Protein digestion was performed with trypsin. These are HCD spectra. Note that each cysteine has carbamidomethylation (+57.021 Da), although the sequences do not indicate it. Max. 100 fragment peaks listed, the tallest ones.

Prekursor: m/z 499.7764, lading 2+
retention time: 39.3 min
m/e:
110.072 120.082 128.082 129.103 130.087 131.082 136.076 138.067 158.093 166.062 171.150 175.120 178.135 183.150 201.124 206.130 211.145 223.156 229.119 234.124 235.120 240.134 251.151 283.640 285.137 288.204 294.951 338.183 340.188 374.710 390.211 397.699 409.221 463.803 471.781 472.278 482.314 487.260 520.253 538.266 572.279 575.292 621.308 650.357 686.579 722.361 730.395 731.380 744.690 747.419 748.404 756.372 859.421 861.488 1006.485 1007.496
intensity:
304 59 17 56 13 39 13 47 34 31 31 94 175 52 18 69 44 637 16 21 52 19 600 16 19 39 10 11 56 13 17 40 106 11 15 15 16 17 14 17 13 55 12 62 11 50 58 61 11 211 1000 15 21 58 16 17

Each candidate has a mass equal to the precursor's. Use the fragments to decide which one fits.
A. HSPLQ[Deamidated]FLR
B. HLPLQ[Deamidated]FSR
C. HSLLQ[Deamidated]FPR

B, sequence HLPLQ[Deamidated]FSR. Series b and y, matched ions: 3 for A, 6 for B and 3 for C.

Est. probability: 0.99
Annotated peaks:
110.072,H immonium
120.082,F immonium
158.093,y1-17
175.120,y1
183.150,internal-LP-28
211.145,internal-LP
223.156,a2
251.151,b2
340.188,internal-PLQ[Deamidated]
409.221,y3
487.260,internal-PLQ[Deamidated]F
520.253,y4-18
538.266,y4
730.395,y6-18
731.380,y6-17
748.404,y6
861.488,y7